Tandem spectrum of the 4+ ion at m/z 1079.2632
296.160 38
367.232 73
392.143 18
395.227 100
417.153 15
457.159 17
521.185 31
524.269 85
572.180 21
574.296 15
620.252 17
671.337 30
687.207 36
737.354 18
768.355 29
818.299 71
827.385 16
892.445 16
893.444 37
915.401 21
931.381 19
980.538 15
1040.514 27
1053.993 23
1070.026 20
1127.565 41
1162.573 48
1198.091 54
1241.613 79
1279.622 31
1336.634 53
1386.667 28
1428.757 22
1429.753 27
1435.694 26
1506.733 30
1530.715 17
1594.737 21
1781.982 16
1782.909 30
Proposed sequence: [-17.0265]-QALVEFEDVLGACNAVNYAADNQIYIAGHPAFVNYSTSQK
Certainty: 0.90
Theoretical neutral mass: 4313.0375 Da | Mass error: -3.2 ppm | Matched intensity: 58% | Protein match: Heterogeneous nuclear ribonucleoprotein L (Hnrnpl, Q8R081) | Protein positions: 136-175 | Species: Mus musculus | Neutral mass: 4313.024 Da | Order taken from the database: Q1-L3, E7-D8, V9-L10, G11-V16, A20-I26, G28-H29, P30-V33, N34-K40
Matched peaks: b4 = 395.227, b5 = 524.269, y11 = 1241.613, a4 = 367.232, y22²⁺ = 1198.091, y24²⁺ = 1336.634, y21²⁺ = 1162.573, b10 = 1127.565, b3 = 296.160, y23²⁺ = 1279.622, EFED internal = 521.185, b6 = 671.337, y14 = 1506.733, y13 = 1435.694, b8 = 915.401, FED internal = 392.143, y7 = 827.385

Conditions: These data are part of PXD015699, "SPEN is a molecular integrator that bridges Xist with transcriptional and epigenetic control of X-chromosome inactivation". Source organism: Mus musculus. Experimental condition: material: nuclear extract; extract: GFP-trap immunoprecipitate. Digestion was done with trypsin. How were the spectra acquired? On Q Exactive HF-X, using HCD.